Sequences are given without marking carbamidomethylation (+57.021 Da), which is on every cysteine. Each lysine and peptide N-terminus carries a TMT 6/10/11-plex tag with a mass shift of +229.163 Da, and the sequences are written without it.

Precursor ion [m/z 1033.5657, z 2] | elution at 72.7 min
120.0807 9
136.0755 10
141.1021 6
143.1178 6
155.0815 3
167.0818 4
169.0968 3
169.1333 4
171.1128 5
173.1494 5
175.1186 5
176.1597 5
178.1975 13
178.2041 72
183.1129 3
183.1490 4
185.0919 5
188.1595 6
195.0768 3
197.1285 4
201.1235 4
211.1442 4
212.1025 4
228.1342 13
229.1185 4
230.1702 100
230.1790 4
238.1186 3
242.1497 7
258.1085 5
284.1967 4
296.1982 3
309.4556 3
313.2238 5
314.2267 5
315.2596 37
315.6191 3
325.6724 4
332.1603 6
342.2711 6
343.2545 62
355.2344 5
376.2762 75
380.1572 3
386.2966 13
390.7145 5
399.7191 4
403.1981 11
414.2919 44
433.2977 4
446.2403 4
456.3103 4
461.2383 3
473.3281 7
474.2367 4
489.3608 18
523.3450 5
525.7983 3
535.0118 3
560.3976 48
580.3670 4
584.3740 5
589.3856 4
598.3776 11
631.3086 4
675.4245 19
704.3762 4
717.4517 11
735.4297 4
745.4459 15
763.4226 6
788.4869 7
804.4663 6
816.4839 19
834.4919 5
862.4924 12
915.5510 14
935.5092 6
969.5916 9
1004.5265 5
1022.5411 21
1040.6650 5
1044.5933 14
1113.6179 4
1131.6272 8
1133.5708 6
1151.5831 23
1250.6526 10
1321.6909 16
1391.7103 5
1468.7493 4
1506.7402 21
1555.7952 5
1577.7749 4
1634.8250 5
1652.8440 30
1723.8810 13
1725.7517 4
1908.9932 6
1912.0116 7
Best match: IAPSFAVESMEDALK, 0.99
Molecular formula: C87[13C]8H154N18[15N]2O28S | Precursor error: -0.1 ppm | Protein match: Carbamoyl-phosphate synthase [ammonia], mitochondrial (Cps1, Q8C196) | Protein positions: 561-575
Assigned peaks:
- 120.0807: F immonium
- 141.1021: int. AP-CO
- 143.1178: int. AV-CO
- 167.0818: int. PS-H2O
- 169.0968: int. AP
- 171.1128: int. AV
- 185.0919: int. PS
- 201.1235: int. VE-CO
- 229.1185: int. VE
- 230.1702: cleaved tag
- 315.2596: a1
- 332.1603: int. PSF
- 343.2545: b1
- 376.2762: y1
- 386.2966: a2
- 403.1981: int. APSF
- 414.2919: b2
- 489.3608: y2
- 560.3976: y3
- 580.3670: b4-H2O
- 598.3776: b4
- 631.3086: int. PSFAVE
- 675.4245: y4
- 717.4517: a5
- 745.4459: b5
- 788.4869: a6
- 804.4663: y5
- 816.4839: b6
- 915.5510: b7
- 935.5092: y6
- 1004.5265: y7-H2O
- 1022.5411: y7
- 1044.5933: b8
- 1113.6179: b9-H2O
- 1131.6272: b9
- 1133.5708: y8-H2O
- 1151.5831: y8
- 1250.6526: y9
- 1321.6909: y10
- 1391.7103: b11
- 1468.7493: y11
- 1506.7402: b12
- 1555.7952: y12
- 1577.7749: b13
- 1634.8250: y13-H2O
- 1652.8440: y13
- 1723.8810: y14

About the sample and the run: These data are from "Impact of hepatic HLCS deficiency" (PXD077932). The sample derives from Mus musculus. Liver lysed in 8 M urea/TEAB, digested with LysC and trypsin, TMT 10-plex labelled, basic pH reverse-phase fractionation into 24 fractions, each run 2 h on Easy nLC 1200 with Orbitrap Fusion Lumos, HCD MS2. Sample conditions: run type: fraction series; material: liver; genotype: Hlcs floxed; time: 24 h fasted; tmt mix: eGFP-injected control and iCre-injected Hlcs liver knockout; fraction: 6. Proteolysis: trypsin. Instrument used: Orbitrap Fusion Lumos. Fragmentation used: HCD.